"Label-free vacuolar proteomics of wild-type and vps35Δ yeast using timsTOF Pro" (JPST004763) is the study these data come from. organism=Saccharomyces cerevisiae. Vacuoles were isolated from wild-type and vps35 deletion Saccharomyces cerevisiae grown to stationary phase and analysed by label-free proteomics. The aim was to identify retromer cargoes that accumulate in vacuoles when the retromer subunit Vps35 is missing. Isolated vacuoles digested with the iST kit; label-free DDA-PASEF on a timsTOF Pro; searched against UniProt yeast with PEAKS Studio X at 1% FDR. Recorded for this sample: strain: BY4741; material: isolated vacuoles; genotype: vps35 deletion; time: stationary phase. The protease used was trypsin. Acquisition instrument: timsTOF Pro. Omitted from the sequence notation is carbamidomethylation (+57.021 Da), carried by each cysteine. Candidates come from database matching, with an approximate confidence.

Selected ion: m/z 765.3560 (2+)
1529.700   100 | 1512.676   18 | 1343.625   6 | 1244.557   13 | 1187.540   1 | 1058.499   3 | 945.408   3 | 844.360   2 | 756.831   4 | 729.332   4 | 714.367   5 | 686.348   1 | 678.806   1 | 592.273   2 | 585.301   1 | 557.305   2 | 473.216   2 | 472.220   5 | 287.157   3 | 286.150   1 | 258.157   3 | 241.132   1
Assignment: WVGEITDHCEGVK
Confidence in the match: 0.99
Other candidates: none close
Mods: only the fixed ones
Molecular formula: C66H100N18O22S
Calculated monoisotopic mass: 1528.6980 Da
Error: -0.4 ppm
Intensity explained: 85%
Bonds covered: 8 of 12
Neutral mass: 1528.697 Da
Stretches of unproven order: C9-K13
Peaks accounted for:
1529.700   100 (precursor) | 1512.676   18 (unassigned) | 1343.625   6 (y12) | 1244.557   13 (y11) | 1187.540   1 (y10) | 1058.499   3 (y9) | 945.408   3 (y8) | 844.360   2 (y7) | 756.831   4 (precursor-17(2+)) | 729.332   4 (y6) | 714.367   5 (unassigned) | 686.348   1 (b6) | 678.806   1 (unassigned) | 592.273   2 (y5) | 585.301   1 (b5) | 557.305   2 (a5) | 473.216   2 (y8(2+)) | 472.220   5 (b4) | 287.157   3 (unassigned) | 286.150   1 (b2) | 258.157   3 (a2) | 241.132   1 (unassigned)